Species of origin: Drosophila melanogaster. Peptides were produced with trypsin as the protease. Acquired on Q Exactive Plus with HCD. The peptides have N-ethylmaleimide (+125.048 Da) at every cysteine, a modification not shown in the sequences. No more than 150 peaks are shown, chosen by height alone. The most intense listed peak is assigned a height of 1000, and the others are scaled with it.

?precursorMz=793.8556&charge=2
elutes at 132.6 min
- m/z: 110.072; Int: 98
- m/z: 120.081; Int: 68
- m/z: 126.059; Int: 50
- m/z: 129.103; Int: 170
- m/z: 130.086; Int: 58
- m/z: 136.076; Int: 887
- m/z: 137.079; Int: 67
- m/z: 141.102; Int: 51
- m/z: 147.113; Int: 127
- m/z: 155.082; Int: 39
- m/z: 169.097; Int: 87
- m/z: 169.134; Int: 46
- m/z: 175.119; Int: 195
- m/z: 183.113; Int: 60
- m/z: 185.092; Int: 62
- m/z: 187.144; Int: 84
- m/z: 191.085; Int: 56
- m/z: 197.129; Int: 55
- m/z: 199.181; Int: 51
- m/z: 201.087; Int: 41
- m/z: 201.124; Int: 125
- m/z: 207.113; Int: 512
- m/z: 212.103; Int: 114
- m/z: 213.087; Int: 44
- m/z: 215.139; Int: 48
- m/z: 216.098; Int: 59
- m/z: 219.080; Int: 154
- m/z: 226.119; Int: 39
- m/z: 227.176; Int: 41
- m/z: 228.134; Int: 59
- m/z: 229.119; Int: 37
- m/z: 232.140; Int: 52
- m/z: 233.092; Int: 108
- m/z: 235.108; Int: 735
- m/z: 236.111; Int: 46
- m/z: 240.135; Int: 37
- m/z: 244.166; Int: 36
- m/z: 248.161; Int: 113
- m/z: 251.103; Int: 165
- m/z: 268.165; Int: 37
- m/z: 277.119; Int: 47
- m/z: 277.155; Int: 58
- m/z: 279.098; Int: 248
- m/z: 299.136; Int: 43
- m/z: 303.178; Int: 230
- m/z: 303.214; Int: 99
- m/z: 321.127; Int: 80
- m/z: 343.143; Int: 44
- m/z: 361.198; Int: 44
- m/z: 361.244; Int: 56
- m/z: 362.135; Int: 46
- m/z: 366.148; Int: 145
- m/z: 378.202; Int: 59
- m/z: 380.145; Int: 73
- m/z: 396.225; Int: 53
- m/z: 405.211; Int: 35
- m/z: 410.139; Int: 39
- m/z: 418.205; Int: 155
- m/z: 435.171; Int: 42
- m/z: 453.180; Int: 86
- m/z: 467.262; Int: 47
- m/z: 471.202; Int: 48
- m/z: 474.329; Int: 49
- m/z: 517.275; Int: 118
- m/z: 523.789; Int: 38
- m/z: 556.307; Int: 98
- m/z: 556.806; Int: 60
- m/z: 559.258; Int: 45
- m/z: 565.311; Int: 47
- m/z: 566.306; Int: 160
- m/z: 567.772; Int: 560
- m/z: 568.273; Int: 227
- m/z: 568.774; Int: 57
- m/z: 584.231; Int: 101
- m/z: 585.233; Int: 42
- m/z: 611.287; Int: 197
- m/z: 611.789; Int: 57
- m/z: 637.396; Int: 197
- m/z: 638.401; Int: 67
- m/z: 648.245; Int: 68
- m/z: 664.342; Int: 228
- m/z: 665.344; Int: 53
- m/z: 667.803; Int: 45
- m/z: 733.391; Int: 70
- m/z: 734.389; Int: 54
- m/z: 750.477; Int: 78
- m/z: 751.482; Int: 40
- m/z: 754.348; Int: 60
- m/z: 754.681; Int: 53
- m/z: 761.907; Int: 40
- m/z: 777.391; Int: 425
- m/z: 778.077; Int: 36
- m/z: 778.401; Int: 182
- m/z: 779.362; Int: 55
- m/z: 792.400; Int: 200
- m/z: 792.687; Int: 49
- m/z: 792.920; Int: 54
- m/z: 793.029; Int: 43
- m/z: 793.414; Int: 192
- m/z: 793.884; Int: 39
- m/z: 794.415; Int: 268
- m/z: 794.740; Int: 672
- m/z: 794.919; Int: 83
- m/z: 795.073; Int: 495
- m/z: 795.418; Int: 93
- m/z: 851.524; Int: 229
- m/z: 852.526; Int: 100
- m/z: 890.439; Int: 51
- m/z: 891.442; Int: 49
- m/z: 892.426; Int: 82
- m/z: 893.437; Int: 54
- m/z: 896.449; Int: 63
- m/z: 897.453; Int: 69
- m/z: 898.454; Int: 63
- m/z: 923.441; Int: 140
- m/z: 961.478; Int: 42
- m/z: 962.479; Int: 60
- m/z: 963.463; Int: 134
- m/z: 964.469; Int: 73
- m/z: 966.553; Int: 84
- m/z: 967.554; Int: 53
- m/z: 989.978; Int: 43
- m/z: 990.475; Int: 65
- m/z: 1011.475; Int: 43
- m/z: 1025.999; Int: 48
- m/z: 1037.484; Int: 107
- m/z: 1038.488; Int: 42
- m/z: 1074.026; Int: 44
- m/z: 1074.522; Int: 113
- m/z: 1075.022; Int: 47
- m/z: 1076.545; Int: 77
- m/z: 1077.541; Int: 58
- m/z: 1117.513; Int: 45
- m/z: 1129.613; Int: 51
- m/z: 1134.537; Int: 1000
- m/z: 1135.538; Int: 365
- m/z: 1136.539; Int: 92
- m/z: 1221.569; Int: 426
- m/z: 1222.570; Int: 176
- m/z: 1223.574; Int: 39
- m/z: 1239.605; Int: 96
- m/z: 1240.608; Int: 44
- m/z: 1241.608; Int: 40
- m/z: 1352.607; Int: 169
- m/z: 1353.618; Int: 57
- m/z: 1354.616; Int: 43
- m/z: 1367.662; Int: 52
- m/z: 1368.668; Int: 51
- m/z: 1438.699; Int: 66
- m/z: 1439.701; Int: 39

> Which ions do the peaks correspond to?
  175.119 y1
  232.140 y2
  303.178 y3
  418.205 y4
  517.275 y5
  664.342 y6
  923.441 y8
  1037.484 y9
  1134.537 y10
  567.772 y10++
  1221.569 y11
  611.287 y11++
  1352.607 y12
  235.108 b2
  366.148 b3
  453.180 b4
  1117.513 y10-NH3
  559.258 y10-NH3++
  667.803 y12-H2O++
  435.171 b4-H2O
  207.113 a2
  185.092 internal SP
  191.085 internal MS-CO
  212.103 internal PN
  219.080 internal MS
  299.136 internal SPN
  343.143 internal PNM
  471.202 internal PNMQ
  120.081 immonium F
  136.076 immonium Y
  137.079 immonium Y M+1
  236.111 b2 M+1
  568.273 y10++ M+1
  568.774 y10++ M+2
  611.789 y11++ M+1
  665.344 y6 M+1
  1038.488 y9 M+1
  1135.538 y10 M+1
  1136.539 y10 M+2
  1222.570 y11 M+1
  1223.574 y11 M+2
  1353.618 y12 M+1
  1354.616 y12 M+2

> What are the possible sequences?
AYMSPNMQFVDAGR
Certainty: very high

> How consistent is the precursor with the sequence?
The computed m/z is 793.8581; the error is therefore -3.2 ppm.